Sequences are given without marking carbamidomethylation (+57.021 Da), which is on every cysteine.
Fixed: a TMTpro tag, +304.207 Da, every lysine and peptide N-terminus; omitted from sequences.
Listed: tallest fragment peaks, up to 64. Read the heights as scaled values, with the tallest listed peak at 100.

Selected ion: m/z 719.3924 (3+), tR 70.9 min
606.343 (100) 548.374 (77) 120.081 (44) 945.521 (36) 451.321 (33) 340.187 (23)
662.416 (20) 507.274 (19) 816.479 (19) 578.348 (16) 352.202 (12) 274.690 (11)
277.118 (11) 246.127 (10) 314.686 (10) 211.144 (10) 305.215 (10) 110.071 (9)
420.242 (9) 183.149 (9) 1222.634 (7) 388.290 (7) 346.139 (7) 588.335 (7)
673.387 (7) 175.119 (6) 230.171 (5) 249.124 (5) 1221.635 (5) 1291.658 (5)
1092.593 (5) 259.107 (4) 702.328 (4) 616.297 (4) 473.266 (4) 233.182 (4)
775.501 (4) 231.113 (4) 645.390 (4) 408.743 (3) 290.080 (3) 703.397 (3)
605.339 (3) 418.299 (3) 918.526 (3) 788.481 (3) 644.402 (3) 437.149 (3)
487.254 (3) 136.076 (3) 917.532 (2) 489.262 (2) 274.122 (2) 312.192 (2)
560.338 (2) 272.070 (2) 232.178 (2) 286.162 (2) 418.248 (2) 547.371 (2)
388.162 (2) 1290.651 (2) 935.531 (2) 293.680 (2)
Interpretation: DSVPLEFECINPK, probability 99%
Formula: C84[13C]14H156N18[15N]4O29S
Monoisotopic mass: 2155.1480 Da
Mass error: +3.4 ppm
Intensity explained: 82%
Bond coverage: 12 of 12
Taxon: Homo sapiens
Precursor neutral mass: 2155.155 Da
Fragment annotation:
606.343 (100)[b(3)] 548.374 (77)[y(2)] 120.081 (44)[imm F] 945.521 (36)[b(6)] 451.321 (33)[y(1)] 340.187 (23)[internal PLE]
662.416 (20)[y(3)] 507.274 (19)[b(2)] 816.479 (19)[b(5)] 578.348 (16)[a(3)] 352.202 (12)[unknown] 274.690 (11)[y(2)^2+]
277.118 (11)[internal EF] 246.127 (10)[internal CI-28] 314.686 (10)[unknown] 211.144 (10)[internal PL] 305.215 (10)[intact tag] 110.071 (9)[unknown]
420.242 (9)[b(1)] 183.149 (9)[internal PL-28] 1222.634 (7)[b(8) 13C] 388.290 (7)[unknown] 346.139 (7)[unknown] 588.335 (7)[b(3)-18]
673.387 (7)[unknown] 175.119 (6)[unknown] 230.171 (5)[unknown] 249.124 (5)[internal EF-28] 1221.635 (5)[b(8)] 1291.658 (5)[unknown]
1092.593 (5)[b(7)] 259.107 (4)[internal EF-18] 702.328 (4)[unknown] 616.297 (4)[internal PLEFE] 473.266 (4)[unknown] 233.182 (4)[unknown]
775.501 (4)[y(4)] 231.113 (4)[unknown] 645.390 (4)[y(3)-17] 408.743 (3)[unknown] 290.080 (3)[internal EC] 703.397 (3)[b(4)]
605.339 (3)[unknown] 418.299 (3)[unknown] 918.526 (3)[unknown] 788.481 (3)[a(5)] 644.402 (3)[y(3)-18] 437.149 (3)[internal FEC]
487.254 (3)[internal PLEF] 136.076 (3)[unknown] 917.532 (2)[a(6)] 489.262 (2)[b(2)-18] 274.122 (2)[internal CI] 312.192 (2)[unknown]
560.338 (2)[unknown] 272.070 (2)[internal EC-18] 232.178 (2)[unknown] 286.162 (2)[unknown] 418.248 (2)[unknown] 547.371 (2)[unknown]
388.162 (2)[internal CIN] 1290.651 (2)[unknown] 935.531 (2)[y(5)] 293.680 (2)[unknown]

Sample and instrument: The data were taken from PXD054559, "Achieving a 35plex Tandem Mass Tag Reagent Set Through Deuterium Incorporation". Sample: Homo sapiens. The sample: material: cells. Enzymatic digestion was performed using trypsin. The data were collected using HCD fragmentation.